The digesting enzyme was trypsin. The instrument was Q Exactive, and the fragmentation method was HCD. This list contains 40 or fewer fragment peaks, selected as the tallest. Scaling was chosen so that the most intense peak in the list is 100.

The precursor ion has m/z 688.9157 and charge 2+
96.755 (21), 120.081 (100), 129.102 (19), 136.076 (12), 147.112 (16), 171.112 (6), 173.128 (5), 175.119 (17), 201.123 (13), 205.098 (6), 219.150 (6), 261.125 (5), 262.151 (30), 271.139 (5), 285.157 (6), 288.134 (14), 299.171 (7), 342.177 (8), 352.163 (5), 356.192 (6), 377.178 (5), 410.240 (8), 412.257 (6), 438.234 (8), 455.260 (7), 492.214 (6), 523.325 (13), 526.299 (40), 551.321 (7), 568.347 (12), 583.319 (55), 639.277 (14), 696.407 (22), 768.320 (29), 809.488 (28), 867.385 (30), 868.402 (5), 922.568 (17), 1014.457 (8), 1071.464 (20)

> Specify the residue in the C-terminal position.
Lysine, K.

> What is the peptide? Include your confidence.
IGVNAILLGPPGAGK - 99%

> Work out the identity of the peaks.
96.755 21 ?
120.081 100 ?
129.102 19 y(1)-H2O
136.076 12 ?
147.112 16 y(1)
171.112 6 b(2)
173.128 5 ?
175.119 17 ?
201.123 13 ?
205.098 6 ?
219.150 6 ?
261.125 5 ?
262.151 30 ?
271.139 5 internal GVN
285.157 6 internal VNA
288.134 14 ?
299.171 7 internal NAI
342.177 8 internal GVNA
352.163 5 ?
356.192 6 ?
377.178 5 ?
410.240 8 ?
412.257 6 internal NAIL
438.234 8 b(5)-NH3
455.260 7 b(5)
492.214 6 ?
523.325 13 ?
526.299 40 y(6)
551.321 7 b(6)-NH3
568.347 12 b(6)
583.319 55 y(7)
639.277 14 ?
696.407 22 y(8)
768.320 29 ?
809.488 28 y(9)
867.385 30 ?
868.402 5 ?
922.568 17 y(10)
1014.457 8 ?
1071.464 20 ?
Likely co-fragmented peptide: GTFGFVEFDDSR, 2+, precursor 688.81. Ions: y(1) 175.119, y(2) 262.151, y(3) 377.178, y(5) 639.277, y(7) 867.385, y(8) 1014.457